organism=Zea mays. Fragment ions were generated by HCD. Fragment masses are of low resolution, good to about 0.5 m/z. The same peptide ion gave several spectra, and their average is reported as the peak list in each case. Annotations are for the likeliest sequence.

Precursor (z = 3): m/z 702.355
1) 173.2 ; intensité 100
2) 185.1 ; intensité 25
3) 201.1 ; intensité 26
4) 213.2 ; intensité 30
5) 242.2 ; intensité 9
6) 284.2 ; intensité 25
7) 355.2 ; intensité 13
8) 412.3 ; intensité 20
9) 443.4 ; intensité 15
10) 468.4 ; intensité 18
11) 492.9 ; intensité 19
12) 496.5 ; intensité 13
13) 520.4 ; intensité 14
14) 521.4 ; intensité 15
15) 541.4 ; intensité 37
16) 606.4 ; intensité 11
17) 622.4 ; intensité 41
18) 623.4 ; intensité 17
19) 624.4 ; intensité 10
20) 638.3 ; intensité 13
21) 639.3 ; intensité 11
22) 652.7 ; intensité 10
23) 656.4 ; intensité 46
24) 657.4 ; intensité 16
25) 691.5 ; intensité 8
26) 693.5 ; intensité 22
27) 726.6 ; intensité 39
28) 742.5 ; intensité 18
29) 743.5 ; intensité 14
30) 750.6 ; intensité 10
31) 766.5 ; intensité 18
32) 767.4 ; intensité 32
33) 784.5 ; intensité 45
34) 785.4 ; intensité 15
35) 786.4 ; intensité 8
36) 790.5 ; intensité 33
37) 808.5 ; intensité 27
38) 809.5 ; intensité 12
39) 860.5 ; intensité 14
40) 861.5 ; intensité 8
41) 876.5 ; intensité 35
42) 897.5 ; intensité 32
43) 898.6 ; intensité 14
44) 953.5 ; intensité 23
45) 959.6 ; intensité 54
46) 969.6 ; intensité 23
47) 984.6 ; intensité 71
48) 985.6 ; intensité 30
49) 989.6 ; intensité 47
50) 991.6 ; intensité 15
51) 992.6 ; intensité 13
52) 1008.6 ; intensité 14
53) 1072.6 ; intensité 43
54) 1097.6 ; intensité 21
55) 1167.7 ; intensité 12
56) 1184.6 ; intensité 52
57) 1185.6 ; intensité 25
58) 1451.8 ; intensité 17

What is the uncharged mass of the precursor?
Computed: 2104.043 Da. Method: (m/z − 1.00728) × 3.

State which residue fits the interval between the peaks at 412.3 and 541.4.
Subtraction gives 129.1, which matches the residue mass of glutamate (E) (129.0).

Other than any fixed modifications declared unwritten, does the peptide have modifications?
No reportable modification.

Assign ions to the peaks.
284.2 [y2]; 355.2 [y3]; 412.3 [y4]; 541.4 [y5]; 656.4 [y6]; 784.5 [y7]; 897.5 [y8]; 984.6 [y9]; 492.9 [y9++]; 1097.6 [y10]; 1184.6 [y11]; 1451.8 [y14]; 726.6 [y14++]; 201.1 [b2]; 1008.6 [b11]; 638.3 [y6-H2O]; 766.5 [y7-H2O]; 767.4 [y7-NH3]; 1167.7 [y11-NH3]; 652.7 [b14-H2O++]; 173.2 [a2]; 657.4 [y6 iso1]; 785.4 [y7 iso1]; 898.6 [y8 iso1]; 985.6 [y9 iso1]; 1185.6 [y11 iso1]

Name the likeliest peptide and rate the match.
SLPDGPSPAVSLSLQDEGAHK
Chance of being right: 99%
Other contenders: none close

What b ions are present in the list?
b2 and b11.

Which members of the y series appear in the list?
y2, y3, y4, y5, y6, y7, y8, y9, y10, y11 and y14.

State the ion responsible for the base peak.
m/z 173.2 is assigned as a2, that is, the first 2 residues (SL), charge 1+, minus CO.